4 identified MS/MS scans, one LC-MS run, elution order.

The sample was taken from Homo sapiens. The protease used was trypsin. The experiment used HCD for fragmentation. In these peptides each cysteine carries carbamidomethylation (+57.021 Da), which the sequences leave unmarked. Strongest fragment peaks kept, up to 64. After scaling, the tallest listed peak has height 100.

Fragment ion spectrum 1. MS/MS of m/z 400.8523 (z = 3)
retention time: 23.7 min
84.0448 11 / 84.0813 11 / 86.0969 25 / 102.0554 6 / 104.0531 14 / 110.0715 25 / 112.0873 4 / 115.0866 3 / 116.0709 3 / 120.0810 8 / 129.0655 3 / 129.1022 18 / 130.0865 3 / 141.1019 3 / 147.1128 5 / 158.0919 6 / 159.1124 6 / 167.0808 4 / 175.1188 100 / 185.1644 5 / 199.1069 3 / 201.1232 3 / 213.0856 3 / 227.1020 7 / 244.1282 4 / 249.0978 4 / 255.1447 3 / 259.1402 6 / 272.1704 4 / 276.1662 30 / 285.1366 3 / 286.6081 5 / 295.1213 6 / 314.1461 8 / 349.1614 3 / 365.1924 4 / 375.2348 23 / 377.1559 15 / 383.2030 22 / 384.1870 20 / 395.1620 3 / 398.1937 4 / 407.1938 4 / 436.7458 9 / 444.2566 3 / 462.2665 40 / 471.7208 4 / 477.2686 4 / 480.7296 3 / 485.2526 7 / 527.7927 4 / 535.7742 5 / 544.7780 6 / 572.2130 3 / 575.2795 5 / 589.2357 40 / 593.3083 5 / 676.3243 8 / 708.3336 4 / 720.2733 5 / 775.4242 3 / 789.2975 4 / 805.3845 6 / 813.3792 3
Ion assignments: y1 +R (175.1188); y2 +T (276.1662); y3 +V (375.2348); y4 +S (462.2665); y5 +M (593.3083); y6 +D (708.3336); y7 +P (805.3845); y8++ +H (471.7208); y1-NH3 (158.0919); y2-NH3 (259.1402); y4-H2O (444.2566); b3-H2O (377.1559); b5-H2O (589.2357); b5-H2O++ (295.1213); b6-H2O (720.2733); a1 (102.0554); int VT (201.1232); int PD (213.0856); Imm-E-H2O (84.0448); Imm-M (104.0531); Imm-H (110.0715); Imm-R-NH3 (112.0873)
Sequences that fit:
- EQHPDMSVTR picked at isotope +1: 90%
Modified residues: none; Protein's organism: Homo sapiens; Precursor neutral mass: 1199.535 Da (M+1 peak)

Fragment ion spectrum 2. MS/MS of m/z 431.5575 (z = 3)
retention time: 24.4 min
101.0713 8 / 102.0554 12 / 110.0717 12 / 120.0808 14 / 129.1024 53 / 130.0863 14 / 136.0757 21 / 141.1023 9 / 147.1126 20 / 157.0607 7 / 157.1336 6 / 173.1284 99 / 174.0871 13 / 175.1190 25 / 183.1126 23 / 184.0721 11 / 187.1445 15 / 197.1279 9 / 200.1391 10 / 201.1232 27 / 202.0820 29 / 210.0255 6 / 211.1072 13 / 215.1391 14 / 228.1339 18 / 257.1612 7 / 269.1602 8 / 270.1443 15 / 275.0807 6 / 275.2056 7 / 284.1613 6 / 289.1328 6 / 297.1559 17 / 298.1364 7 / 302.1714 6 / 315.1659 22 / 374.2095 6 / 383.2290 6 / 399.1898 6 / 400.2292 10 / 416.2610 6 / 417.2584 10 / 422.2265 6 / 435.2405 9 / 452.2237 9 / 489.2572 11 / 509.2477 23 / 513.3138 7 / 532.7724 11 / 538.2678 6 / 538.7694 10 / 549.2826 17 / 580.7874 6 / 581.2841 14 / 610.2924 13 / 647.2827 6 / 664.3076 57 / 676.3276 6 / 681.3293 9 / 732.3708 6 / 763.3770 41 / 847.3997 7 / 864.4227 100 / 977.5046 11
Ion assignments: y1 +K (147.1126); y2 +K (275.2056); y3 +C (435.2405); y4 +N (549.2826); y5 +D (664.3076); y6 +V (763.3770); y7 +T (864.4227); y8 +I (977.5046); y8++ (489.2572); y9++ +S (532.7724); b2 +IN (228.1339); b3 +S (315.1659); y1-H2O (129.1024); y1-NH3 (130.0863); y5-NH3 (647.2827); y7-NH3 (847.3997); y10-H2O++ (580.7874); y10-NH3++ (581.2841); b2-NH3 (211.1072); b3-H2O (297.1559); b3-NH3 (298.1364); a2 (200.1391); int SI-CO (173.1284); int NS-CO (174.0871); int SI-H2O (183.1126); int NS-H2O (184.0721); int IT-CO (187.1445); int IT-H2O (197.1279); int SI (201.1232); int NS (202.0820); int IT (215.1391); int NC (275.0807); int SIT-H2O (284.1613); int CK (289.1328); int SIT (302.1714)
Sequences that fit:
- INSITVDNCKK picked at isotope +1: 90%
Modified residues: only the fixed ones; Protein's organism: Homo sapiens; Precursor neutral mass: 1291.651 Da (M+1 peak)

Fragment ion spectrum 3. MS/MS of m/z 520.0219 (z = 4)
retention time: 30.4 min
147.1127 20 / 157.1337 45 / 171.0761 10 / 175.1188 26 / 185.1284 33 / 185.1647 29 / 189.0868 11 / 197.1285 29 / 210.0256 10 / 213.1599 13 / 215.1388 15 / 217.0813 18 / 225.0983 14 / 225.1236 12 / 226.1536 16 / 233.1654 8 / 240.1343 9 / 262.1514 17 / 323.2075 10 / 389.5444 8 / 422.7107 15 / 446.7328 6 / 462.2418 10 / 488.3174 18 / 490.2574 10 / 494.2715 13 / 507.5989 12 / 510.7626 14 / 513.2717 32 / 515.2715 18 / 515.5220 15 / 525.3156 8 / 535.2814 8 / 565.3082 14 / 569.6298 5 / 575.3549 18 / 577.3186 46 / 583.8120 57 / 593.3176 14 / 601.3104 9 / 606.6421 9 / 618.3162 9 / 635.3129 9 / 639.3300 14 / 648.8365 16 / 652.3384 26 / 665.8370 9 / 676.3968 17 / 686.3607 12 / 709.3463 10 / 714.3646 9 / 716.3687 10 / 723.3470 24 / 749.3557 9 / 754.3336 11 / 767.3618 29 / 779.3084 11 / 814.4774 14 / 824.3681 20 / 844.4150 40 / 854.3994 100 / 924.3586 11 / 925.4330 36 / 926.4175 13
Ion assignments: y1 +R (175.1188); y2 +S (262.1514); y4 +VE (490.2574); y5 +Q (618.3162); y7 +PE (844.4150); y7++ (422.7107); y9++ +PK (535.2814); y10++ +P (583.8120); y10+++ (389.5444); y15+++ (569.6298); y11-H2O++ (639.3300); b2-NH3 (225.1236); b6-H2O (635.3129); b8-H2O++ (446.7328); parent-H2O++++ (515.2715); parent-NH3++++ (515.5220); int PPK (323.2075)
Sequences that fit:
- QLQGPEKEPPKPEQVESR picked at isotope +1: 85%
Modified residues: none; Protein's organism: Homo sapiens; Precursor neutral mass: 2076.058 Da (M+1 peak)

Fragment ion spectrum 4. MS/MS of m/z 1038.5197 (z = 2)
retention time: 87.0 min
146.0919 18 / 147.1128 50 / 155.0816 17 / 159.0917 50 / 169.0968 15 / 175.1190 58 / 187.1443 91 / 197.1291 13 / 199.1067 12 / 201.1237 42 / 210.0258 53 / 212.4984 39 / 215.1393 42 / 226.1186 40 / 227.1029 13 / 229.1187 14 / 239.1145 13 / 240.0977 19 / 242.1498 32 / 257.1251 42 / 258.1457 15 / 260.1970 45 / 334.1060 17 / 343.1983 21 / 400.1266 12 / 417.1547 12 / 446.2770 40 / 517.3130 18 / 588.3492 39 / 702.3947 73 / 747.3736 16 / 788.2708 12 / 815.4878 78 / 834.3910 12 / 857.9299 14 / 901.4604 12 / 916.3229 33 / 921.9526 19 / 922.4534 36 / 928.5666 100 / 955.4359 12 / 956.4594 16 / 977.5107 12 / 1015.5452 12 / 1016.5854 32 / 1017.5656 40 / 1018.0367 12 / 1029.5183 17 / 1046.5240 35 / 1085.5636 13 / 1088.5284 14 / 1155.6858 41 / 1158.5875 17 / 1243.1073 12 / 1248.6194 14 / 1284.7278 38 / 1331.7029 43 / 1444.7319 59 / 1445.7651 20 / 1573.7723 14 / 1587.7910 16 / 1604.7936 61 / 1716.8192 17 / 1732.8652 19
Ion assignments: y1 +K (147.1128); y2 +L (260.1970); y3 +W (446.2770); y4 +A (517.3130); y5 +A (588.3492); y6 +N (702.3947); y8 +LL (928.5666); y10 +NI (1155.6858); y11 +E (1284.7278); y13 +CC (1604.7936); y14 +Q (1732.8652); b2 +TI (215.1393); b3 +Q (343.1983); y14-H2O++ (857.9299); y15-H2O++ (921.9526); y15-NH3++ (922.4534); b2-H2O (197.1291); a2 (187.1443); parent-NH3++ (1029.5183); int IQ (242.1498); int QQ (257.1251); int QQC (417.1547); Imm-W (159.0917)
Sequences that fit:
- TIQQCCENILLNAAWLK picked at isotope +1: 85%
Modified residues: only the fixed ones; Protein's organism: Homo sapiens; Precursor neutral mass: 2075.025 Da (M+1 peak)